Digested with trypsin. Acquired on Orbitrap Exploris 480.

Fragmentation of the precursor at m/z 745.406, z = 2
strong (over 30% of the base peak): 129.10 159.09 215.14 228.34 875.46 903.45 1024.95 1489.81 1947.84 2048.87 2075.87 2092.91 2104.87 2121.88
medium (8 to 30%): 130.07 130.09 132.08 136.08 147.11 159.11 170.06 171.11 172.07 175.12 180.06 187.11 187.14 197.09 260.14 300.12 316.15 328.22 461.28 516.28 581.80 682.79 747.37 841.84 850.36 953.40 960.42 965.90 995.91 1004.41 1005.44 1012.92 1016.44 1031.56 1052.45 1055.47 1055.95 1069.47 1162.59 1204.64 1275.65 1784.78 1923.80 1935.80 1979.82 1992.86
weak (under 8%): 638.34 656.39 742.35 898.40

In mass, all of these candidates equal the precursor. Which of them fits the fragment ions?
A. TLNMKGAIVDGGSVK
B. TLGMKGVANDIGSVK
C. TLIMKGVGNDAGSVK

Option C: TLIMKGVGNDAGSVK.

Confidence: confident, 99%
What each peak is:
ion	m/z
y1	147.11
y5	461.28
y8	747.37
y10	903.45
y11	1031.56
y11++	516.28
y12	1162.59
y12++	581.80
y13	1275.65
y13++	638.34
b2	215.14
b3	328.22
y1-H2O	129.10
y1-NH3	130.09
a2	187.14
precursor	1489.81